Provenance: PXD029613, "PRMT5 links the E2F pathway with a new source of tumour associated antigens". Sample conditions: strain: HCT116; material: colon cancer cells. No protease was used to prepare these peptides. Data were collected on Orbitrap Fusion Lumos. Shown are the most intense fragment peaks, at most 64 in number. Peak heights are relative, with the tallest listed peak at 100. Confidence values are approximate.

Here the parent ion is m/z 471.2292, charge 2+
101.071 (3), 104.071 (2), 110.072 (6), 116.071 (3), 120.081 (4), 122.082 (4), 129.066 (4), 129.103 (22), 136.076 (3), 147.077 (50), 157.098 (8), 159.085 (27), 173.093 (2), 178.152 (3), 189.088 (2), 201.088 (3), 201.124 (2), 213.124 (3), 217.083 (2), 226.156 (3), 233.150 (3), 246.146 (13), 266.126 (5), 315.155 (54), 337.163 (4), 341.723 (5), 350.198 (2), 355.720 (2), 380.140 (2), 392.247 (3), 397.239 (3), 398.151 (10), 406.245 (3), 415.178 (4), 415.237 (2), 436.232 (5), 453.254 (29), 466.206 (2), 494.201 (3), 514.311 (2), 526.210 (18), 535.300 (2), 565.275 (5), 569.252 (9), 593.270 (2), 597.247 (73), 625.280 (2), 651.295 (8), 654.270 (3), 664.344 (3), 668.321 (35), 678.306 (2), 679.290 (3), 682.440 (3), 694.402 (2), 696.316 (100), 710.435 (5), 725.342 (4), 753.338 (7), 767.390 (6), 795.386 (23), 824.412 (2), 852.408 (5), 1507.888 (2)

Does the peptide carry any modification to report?
No, none to report.

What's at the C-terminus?
A, that is, alanine.

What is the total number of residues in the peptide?
Residue count: 9.

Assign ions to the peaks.
imm. Q 101.071, imm. H 110.072, y2-H2O 129.066, int. VG-CO 129.103, y2 147.077, int. VG 157.098, y3 246.146, int. HQ 266.126, int. HQA 337.163, b3-H2O 380.140, b3 398.151, int. HQAV 436.232, int. EHQA 466.206, b4 526.210, a5 569.252, b5 597.247, y7-NH3 664.344, a6 668.321, b6-H2O 678.306, b6-NH3 679.290, b6 696.316, a7 767.390, b7 795.386, a8 824.412, b8 852.408

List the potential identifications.
MEHQAVVGA
Confidence in the match: confident
Alternatives: nothing close

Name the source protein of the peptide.
Phenylalanine--tRNA ligase alpha subunit (FARSA, Q9Y285), residues 32 to 40.

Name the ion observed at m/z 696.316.
m/z 696.316, ion b6, the first 6 residues (MEHQAV), charge 1+.

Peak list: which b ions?
b3, b4, b5, b6, b7 and b8.